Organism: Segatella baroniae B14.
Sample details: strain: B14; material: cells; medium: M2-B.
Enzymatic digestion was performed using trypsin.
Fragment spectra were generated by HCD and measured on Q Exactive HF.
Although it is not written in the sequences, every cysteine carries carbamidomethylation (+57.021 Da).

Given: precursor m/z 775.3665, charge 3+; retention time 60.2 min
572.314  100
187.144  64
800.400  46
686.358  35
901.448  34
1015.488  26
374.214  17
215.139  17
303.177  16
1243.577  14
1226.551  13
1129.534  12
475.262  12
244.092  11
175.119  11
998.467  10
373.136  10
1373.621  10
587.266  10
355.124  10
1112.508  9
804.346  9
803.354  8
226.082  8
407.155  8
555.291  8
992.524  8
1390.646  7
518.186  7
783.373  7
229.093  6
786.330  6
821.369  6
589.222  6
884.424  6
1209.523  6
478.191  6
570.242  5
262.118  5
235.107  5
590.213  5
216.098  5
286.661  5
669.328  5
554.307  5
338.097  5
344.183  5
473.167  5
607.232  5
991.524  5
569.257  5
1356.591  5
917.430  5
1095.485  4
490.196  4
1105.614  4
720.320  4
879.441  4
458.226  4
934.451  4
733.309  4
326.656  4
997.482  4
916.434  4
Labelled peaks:
175.119  y1+ +R
303.177  y2+ +Q
374.214  y3+ +A
475.262  y4+ +T
572.314  y5+ +P
286.661  y5++
686.358  y6+ +N
800.400  y7+ +N
901.448  y8+ +T
1015.488  y9+ +N
1129.534  y10+ +N
1243.577  y11+ +N
1390.646  y12+ +F
215.139  b2+ +TI
344.183  b3+ +E
458.226  b4+ +N
587.266  b5+ +E
821.369  b7+ +YA
934.451  b8+ +L
554.307  y5-H2O+
555.291  y5-NH3+
669.328  y6-NH3+
783.373  y7-NH3+
884.424  y8-NH3+
997.482  y9-H2O+
998.467  y9-NH3+
1112.508  y10-NH3+
1226.551  y11-NH3+
1373.621  y12-NH3+
569.257  b5-H2O+
570.242  b5-NH3+
733.309  b6-NH3+
803.354  b7-H2O+
804.346  b7-NH3+
916.434  b8-H2O+
917.430  b8-NH3+
187.144  a2+
216.098  NT internal
226.082  EN-H2O internal
229.093  NN internal
235.107  YA internal
244.092  EN internal
262.118  FN internal
355.124  ENE-H2O internal
373.136  ENE internal
407.155  NEY internal
478.191  NEYA internal
Proposed peptides:
1. TIENEYALFNNNTNNPTAQR (prob. 0.99)
Calculated monoisotopic mass: 2323.0829 Da
Bond coverage: 17 of 19
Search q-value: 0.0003
Protein: Outer membrane protein transport protein (Ompp1/fadl/todx) (PBR_2302, D8DU37)
Position in protein: 77-96
Species: Segatella baroniae